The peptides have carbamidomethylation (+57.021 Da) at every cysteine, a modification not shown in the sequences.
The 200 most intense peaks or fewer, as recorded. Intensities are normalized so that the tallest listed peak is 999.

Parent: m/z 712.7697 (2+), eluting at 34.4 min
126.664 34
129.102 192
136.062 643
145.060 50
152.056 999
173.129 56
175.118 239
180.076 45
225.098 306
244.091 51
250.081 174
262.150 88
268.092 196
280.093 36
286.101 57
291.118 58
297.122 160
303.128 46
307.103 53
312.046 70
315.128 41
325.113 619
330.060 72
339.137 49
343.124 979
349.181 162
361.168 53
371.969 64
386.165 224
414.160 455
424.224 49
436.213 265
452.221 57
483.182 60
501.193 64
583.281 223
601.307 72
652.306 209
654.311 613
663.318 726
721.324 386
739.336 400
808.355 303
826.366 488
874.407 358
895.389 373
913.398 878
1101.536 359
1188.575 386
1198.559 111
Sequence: [-17.0265]-QSSGASSSS[+79.9663]FSSSR
Confidence: probable
Other candidates: [-17.0265]-QSSGASSS[+79.9663]SFSSSR (unlikely)
Same sequence; the site is what is uncertain.
Modified residues: cyclisation to pyroglutamate on the N-terminus and phosphorylation on S9
Formula: C52H82N17O28P
Mass error: -0.3 ppm
Explained intensity: 45%
From protein: ATP-dependent RNA helicase DDX3X (DDX3X, O00571)
Position in protein: 604-617
Organism: Homo sapiens
Measured neutral mass: 1423.525 Da
Ion assignments (first sequence):
175.118	y1+
262.150	y2+
349.181	y3+
436.213	y4+
583.281	y5+
286.101	b3+
343.124	b4+
414.160	b5+
501.193	b6+
652.306	y6-H3PO4+
739.336	y7-H3PO4+
826.366	y8-H3PO4+
913.398	y9-H3PO4+
268.092	b3-H2O+
325.113	b4-H2O+
483.182	b6-H2O+
315.128	a4+
386.165	a5+
145.060	internal-SG
303.128	internal-SSGA

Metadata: This one is from Homo sapiens. The sample: material: cancer cell line. Digestion of the proteins employed trypsin. The peptides were measured on Q Exactive Plus.